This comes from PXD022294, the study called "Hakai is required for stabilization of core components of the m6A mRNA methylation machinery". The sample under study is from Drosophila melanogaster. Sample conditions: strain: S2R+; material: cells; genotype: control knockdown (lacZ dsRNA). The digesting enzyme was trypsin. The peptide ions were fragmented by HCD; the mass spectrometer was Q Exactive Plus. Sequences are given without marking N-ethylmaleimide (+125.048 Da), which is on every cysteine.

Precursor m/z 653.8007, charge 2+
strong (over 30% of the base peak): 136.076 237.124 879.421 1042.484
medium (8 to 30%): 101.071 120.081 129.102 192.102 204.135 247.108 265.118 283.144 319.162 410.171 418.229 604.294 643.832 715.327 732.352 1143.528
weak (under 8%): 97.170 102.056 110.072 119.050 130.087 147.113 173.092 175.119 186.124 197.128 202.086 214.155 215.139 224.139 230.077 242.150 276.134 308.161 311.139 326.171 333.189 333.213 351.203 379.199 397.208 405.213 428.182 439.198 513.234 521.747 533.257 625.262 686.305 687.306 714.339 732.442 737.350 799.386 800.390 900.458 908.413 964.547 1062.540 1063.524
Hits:
1) YTYFQADVDGK	confident, 99%
Calculated monoisotopic mass: 1305.5877 Da | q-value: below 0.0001 | From protein: Secretory 24CD, isoform C (Sec24CD, M9PC99) | Location: 823-833 | Species: Drosophila melanogaster | Observed mass: 1305.587 Da | Stretches of unproven order: none
Annotation:
- y1, 147.113
- y2, 204.135
- y3, 319.162
- y4, 418.229
- y5, 533.257
- y6, 604.294
- y7, 732.352
- y8, 879.421
- y9, 1042.484
- y9 2+, 521.747
- y10, 1143.528
- b2, 265.118
- b3, 428.182
- y1-H2O, 129.102
- y1-NH3, 130.087
- y2-H2O, 186.124
- y7-H2O, 714.339
- y7-NH3, 715.327
- y9-NH3 2+, 513.234
- b2-H2O, 247.108
- b3-H2O, 410.171
- a2, 237.124
- int. FQ, 276.134
- int. YF-CO, 283.144
- int. YF, 311.139
- int. YFQ, 439.198
- immonium Q, 101.071
- immonium F, 120.081
- immonium Y, 136.076